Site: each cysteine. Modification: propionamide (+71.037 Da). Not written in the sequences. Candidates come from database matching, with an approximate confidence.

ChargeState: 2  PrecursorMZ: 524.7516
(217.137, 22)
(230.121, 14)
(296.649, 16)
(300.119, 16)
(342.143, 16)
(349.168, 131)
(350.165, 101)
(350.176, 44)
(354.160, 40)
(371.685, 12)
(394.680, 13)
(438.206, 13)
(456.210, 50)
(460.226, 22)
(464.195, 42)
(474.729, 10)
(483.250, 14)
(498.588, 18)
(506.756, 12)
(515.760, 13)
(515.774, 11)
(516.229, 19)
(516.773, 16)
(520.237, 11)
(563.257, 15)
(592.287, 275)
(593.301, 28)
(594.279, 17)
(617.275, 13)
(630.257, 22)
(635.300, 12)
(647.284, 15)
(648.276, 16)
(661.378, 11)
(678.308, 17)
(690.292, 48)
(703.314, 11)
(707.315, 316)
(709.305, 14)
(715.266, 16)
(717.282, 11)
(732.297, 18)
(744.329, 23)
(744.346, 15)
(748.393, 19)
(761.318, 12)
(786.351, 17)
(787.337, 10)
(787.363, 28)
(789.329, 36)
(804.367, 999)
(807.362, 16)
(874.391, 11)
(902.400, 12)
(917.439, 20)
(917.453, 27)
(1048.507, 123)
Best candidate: MLPDKDCR
Estimated probability: 99%
Mods: only the fixed ones
Backbone bonds with an ion: 7 of 7
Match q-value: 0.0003
Protein's organism: Homo sapiens
Order not shown by the fragments: none
Assignments: {"a2": 217.137, "y4^2": 296.649, "y2": 349.168, "y5^2": 354.160, "int. PDKD": 456.210, "y3": 464.195, "y4": 592.287, "int. PDKDC": 630.257, "y5-17": 690.292, "y5": 707.315, "y6-18": 786.351, "y6-17": 787.337, "y6": 804.367, "b7": 874.391, "y7": 917.453}

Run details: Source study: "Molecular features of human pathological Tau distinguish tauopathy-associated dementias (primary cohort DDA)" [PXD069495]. Taxonomy: Homo sapiens. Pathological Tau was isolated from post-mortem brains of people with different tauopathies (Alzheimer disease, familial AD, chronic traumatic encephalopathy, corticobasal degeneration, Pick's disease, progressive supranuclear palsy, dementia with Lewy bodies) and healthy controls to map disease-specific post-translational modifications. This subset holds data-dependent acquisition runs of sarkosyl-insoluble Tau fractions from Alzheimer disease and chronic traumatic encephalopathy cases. Peptides were produced with trypsin as the protease. The instrument in this experiment was timsTOF Pro.